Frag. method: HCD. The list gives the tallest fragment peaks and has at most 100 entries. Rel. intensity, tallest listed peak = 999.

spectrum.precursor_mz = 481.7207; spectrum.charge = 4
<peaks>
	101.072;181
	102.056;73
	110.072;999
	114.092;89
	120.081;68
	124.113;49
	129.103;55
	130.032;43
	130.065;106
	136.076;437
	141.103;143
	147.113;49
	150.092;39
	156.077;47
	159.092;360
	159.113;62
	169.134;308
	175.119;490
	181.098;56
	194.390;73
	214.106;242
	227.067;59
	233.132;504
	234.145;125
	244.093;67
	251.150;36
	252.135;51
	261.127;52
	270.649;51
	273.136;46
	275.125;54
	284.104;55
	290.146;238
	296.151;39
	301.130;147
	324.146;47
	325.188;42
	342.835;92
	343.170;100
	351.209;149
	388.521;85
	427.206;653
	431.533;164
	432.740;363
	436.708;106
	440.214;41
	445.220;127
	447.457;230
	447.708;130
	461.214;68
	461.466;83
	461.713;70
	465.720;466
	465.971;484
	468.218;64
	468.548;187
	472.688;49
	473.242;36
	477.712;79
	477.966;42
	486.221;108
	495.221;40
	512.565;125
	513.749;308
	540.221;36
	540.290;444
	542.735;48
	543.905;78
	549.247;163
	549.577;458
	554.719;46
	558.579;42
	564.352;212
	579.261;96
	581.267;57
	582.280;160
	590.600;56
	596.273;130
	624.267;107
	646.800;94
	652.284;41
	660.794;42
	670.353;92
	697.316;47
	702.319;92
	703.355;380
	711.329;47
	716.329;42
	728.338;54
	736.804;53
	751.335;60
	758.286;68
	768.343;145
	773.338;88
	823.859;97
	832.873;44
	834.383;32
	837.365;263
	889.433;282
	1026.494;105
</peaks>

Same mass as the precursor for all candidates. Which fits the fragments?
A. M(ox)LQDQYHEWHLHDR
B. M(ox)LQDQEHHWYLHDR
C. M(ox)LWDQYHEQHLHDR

B, sequence M(ox)LQDQEHHWYLHDR.

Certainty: 99%
Assignments: immonium Q = 101.072, immonium E = 102.056, immonium H = 110.072, immonium Y = 136.076, immonium W = 159.092, y1 = 175.119, y3^2+ = 214.106, a2 = 233.132, QD internal = 244.093, LH internal = 251.150, b2 = 261.127, y4^2+ = 270.649, HH internal = 275.125, y2 = 290.146, HW-CO internal = 296.151, HW internal = 324.146, b3-CH4SO = 325.188, y7^3+ = 342.835, y7^3+ isotope = 343.170, y8^3+ = 388.521, y3 = 427.206, y9^3+ = 431.533, y6-NH3^2+ = 436.708, b4-CH4SO = 440.214, y6^2+ = 445.220, precursor-CH4SO^4+ = 465.720, precursor-CH4SO^4+ isotope = 465.971, y11^3+ = 512.565, y7^2+ = 513.749, y4 = 540.290, y8^2+ = 582.280, HHWY internal = 624.267, y9^2+ = 646.800, b6-CH4SO = 697.316, y10-NH3^2+ = 702.319, y5 = 703.355, y11^2+ = 768.343, y12-NH3^2+ = 823.859, y6 = 889.433, y7 = 1026.494